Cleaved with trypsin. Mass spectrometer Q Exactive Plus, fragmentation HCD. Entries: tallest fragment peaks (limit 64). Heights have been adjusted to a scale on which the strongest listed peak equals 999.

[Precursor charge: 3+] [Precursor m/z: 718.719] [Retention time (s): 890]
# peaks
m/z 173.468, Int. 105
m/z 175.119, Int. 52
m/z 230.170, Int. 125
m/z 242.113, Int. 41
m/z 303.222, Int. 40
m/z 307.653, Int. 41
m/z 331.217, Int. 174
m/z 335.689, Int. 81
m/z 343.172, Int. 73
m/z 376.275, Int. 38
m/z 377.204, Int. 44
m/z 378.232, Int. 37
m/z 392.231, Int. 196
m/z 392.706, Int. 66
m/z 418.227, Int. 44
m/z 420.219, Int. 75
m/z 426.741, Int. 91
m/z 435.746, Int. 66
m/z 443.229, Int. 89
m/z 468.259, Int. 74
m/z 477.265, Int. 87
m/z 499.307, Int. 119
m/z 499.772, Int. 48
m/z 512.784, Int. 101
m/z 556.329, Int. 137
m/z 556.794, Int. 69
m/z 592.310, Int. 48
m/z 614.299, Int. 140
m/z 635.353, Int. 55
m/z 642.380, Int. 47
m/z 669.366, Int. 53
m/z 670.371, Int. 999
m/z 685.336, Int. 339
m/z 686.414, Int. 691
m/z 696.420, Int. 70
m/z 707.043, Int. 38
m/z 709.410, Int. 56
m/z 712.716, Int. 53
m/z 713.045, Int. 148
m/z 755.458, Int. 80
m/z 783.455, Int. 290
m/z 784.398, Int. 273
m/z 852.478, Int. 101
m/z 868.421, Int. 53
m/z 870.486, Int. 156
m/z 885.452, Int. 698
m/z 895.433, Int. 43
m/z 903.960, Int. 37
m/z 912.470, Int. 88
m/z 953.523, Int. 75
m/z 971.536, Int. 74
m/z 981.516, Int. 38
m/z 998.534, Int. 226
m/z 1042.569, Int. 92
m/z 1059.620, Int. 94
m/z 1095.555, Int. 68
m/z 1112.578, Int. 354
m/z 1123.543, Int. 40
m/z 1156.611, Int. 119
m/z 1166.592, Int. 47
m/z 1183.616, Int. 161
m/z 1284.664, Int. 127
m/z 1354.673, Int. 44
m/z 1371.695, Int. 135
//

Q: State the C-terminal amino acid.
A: Arginine, i.e. R.

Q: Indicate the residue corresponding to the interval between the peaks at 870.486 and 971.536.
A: They sit 101.050 apart, and that matches threonine (T) (residue mass 101.048).

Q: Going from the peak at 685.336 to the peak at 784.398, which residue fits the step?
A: The residue mass of valine (V) is 99.068, which matches the gap of 99.062.

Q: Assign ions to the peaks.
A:
y1 +R	175.119
y4 +SAS	420.219
y5 +H(cam)	614.299
y5^2	307.653
y6 +A	685.336
y6^2	343.172
y7 +V	784.398
y7^2	392.706
y8 +T	885.452
y8^2	443.229
y9 +L	998.534
y9^2	499.772
y10 +N	1112.578
y10^2	556.794
y11 +A	1183.616
y11^2	592.310
y12 +T	1284.664
y13 +S	1371.695
y18^2	912.470
b1 +(tmt)-T	331.217
b3 +PA	499.307
b4 +G	556.329
b5 +N	670.371
b6 +I	783.455
b7 +S	870.486
b8 +T	971.536
b9 +A	1042.569
b10 +N	1156.611
y8-NH3	868.421
y9-NH3	981.516
y10-NH3	1095.555
y11-NH3	1166.592
y13-NH3	1354.673
y18-NH3^2	903.960
b7-H2O	852.478
b8-H2O	953.523
a1	303.222
a5	642.380
a6	755.458
p-H2O^3	712.716
p-NH3^3	713.045
whole tag	230.170

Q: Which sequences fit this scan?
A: (tmt)-TPAGNISTANLTVAH(cam)SASR
How sure: 90%

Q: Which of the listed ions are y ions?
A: y1, y4, y5, y6, y7, y8, y9, y10, y11, y12, y13 and y18.

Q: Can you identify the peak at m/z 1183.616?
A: m/z 1183.616, ion y11, the last 11 residues (ANLTVAHSASR), charge 1+.

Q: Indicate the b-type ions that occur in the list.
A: b1, b3, b4, b5, b6, b7, b8, b9 and b10.

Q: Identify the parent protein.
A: Inorganic pyrophosphatase (CTHT_0054290, G0SBP3, Chaetomium thermophilum), residues 333 to 351.